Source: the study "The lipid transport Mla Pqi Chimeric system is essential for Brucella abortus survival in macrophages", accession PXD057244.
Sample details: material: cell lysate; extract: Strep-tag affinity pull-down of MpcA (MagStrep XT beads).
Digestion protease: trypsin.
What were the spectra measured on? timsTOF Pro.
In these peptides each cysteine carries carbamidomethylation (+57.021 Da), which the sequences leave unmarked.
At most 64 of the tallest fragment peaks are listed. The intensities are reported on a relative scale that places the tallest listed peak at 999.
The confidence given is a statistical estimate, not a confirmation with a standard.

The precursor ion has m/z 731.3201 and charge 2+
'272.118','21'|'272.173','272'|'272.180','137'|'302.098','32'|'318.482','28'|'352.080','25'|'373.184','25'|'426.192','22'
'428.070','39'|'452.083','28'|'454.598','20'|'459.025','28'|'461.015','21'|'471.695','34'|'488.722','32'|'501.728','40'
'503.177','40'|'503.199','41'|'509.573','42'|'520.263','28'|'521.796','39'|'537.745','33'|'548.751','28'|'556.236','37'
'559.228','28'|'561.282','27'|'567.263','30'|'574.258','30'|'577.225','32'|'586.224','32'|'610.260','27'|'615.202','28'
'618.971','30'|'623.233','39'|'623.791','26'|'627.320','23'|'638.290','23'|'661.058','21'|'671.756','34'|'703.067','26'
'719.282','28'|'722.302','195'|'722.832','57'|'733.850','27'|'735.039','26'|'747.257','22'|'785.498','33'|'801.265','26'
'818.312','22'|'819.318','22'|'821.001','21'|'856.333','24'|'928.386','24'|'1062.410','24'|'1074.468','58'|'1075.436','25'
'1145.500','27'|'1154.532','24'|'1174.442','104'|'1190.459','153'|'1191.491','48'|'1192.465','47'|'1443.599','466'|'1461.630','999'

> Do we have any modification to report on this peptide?
The answer is no.

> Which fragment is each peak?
{"1461.630": "prec+", "272.173": "y2+", "722.302": "prec-H2O++", "1190.459": "b11+", "1074.468": "y9+", "503.199": "b5+", "537.745": "y9++", "615.202": "b6-NH3+", "1145.500": "y10+", "801.265": "b8-NH3+", "1075.436": "b10+", "928.386": "b9-H2O+", "627.320": "y5-NH3+", "818.312": "b8+", "819.318": "b8+ iso1", "747.257": "b7+"}

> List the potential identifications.
QGMADEDAKEDPR
P(correct): 99%
Competing matches: none close

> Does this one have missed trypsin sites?
1, located after K9.

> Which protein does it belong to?
Sec-independent protein translocase protein TatA (tatA, Q57DM5), residues 41 to 53.

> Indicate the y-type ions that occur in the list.
y2, y9 and y10.

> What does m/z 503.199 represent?
Assignment for m/z 503.199: b5+, i.e. the first 5 residues (QGMAD), charge 1+.